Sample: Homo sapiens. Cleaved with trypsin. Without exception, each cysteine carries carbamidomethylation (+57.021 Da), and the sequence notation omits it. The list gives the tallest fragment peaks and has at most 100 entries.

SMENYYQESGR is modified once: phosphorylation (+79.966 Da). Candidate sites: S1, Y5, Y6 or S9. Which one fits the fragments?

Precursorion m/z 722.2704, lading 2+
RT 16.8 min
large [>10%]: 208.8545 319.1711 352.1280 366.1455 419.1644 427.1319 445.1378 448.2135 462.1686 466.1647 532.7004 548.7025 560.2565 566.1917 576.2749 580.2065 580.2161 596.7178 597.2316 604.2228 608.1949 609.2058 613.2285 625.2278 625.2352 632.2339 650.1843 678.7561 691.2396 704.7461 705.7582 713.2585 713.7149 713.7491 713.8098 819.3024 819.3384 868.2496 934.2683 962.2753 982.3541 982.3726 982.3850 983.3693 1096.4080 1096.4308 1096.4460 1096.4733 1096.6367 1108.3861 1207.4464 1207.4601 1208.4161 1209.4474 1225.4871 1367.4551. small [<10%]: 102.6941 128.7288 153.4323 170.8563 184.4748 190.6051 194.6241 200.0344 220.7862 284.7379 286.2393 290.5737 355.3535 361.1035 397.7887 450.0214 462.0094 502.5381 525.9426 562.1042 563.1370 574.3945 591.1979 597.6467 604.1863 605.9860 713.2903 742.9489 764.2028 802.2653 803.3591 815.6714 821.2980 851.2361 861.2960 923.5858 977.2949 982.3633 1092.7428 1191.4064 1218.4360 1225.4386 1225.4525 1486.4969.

Y6 carries the modification: SMENYY(+79.97)QESGR. Evidence: b5 at 625.2278 and y6 at 819.3024. Fits Y6. Does not fit Y5. For y3 at 319.1711, y5 at 576.2749 and b6 at 868.2496, Y6 gives a match and placement on S9 gives none. The site that agrees with y9++ at 613.2285, y6 at 819.3024 and y8 at 1096.4080 is Y6 and not S1.

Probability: 0.99
Fragment ions:
319.17,y3
445.14,b4-NH3
448.21,y4
462.17,b4
548.70,y8++
576.27,y5
597.23,a5
604.22,y9-H2O++
608.19,b5-NH3
613.23,y9++
625.23,b5
650.18,int ENYY(+79.97)
678.76,y10++
713.26,parent-H2O++
713.75,parent-NH3++
802.27,y6-NH3
819.30,y6
851.24,b6-NH3
868.25,b6
982.36,y7
1096.41,y8
1207.45,y9-H2O
1208.42,y9-NH3
1225.45,y9